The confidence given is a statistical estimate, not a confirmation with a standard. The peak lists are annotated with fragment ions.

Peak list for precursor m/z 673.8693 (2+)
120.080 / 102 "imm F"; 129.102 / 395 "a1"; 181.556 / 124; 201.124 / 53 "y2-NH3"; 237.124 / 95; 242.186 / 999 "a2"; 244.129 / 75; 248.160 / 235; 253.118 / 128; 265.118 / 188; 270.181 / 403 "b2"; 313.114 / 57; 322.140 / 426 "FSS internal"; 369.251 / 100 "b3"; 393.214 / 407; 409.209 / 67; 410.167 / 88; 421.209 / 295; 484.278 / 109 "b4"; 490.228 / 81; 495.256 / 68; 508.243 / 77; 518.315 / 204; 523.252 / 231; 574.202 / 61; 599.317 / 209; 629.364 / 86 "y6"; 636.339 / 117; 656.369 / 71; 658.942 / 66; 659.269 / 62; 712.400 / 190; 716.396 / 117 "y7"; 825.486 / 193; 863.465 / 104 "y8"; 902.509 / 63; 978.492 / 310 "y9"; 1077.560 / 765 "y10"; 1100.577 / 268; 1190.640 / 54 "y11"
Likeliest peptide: (+57.02)-VIVDFSSPNIAK, more likely than not

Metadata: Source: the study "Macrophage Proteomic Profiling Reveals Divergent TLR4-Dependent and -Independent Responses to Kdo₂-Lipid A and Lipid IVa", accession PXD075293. The sample material stems from Mus musculus. Sample details: strain: immortalized bone-marrow-derived macrophages (iBMDM); material: cells; genotype: wild type; treatment: Pam3CSK4 priming then transfected Kdo2-lipid A (double stimulation); time: 6 h priming then 24 h transfection. For digestion, trypsin was used. For these measurements the instrument was LTQ Orbitrap Elite and fragmentation was done by HCD.